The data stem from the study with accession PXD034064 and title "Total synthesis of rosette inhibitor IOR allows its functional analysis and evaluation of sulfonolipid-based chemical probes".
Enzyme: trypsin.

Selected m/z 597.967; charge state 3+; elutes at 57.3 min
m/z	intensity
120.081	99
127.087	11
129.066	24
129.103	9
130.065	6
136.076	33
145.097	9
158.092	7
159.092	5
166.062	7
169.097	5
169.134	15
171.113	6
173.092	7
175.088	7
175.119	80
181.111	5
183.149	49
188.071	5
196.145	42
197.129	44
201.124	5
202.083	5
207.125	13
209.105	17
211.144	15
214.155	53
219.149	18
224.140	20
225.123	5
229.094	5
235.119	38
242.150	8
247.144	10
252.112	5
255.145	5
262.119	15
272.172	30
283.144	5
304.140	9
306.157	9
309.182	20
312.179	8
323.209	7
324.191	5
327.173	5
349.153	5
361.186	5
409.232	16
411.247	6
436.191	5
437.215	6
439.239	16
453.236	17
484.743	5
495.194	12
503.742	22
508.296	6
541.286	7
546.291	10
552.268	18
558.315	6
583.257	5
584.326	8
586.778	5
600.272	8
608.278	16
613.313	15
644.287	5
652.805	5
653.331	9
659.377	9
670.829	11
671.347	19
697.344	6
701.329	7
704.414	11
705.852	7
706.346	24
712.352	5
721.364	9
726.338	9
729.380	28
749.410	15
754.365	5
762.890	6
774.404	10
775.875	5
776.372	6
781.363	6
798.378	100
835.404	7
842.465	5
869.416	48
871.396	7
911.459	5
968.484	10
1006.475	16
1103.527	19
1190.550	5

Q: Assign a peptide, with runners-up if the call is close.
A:
1) QIVFNSPHAPTYFDR [confident]

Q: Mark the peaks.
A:
* 175.119 = y1
* 437.215 = y3
* 600.272 = y4
* 701.329 = y5
* 798.378 = y6
* 869.416 = y7
* 1006.475 = y8
* 503.742 = y8²⁺
* 1103.527 = y9
* 552.268 = y9²⁺
* 1190.550 = y10
* 652.805 = y11²⁺
* 726.338 = y12²⁺
* 775.875 = y13²⁺
* 242.150 = b2
* 546.291 = b10²⁺
* 158.092 = y1-NH3
* 583.257 = y4-NH3
* 586.778 = y10-H2O²⁺
* 644.287 = y11-NH3²⁺
* 224.140 = b2-H2O
* 225.123 = b2-NH3
* 323.209 = b3-H2O
* 324.191 = b3-NH3
* 671.347 = b6-H2O
* 453.236 = b8-H2O²⁺
* 214.155 = a2
* 169.097 = AP internal
* 202.083 = NS internal
* 207.125 = PH-CO internal
* 209.105 = HA internal
* 219.149 = VF-CO internal
* 235.119 = PH internal
* 247.144 = VF internal
* 262.119 = FN internal
* 306.157 = PHA internal
* 349.153 = FNS internal
* 361.186 = VFN internal
* 436.191 = NSPH internal
* 120.081 = immonium F
* 136.076 = immonium Y
* 776.372 = y13²⁺ iso1

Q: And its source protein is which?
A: non-specific serine/threonine protein kinase (PTSG_11567, F2TVY3, Salpingoeca rosetta), residues 452 to 466.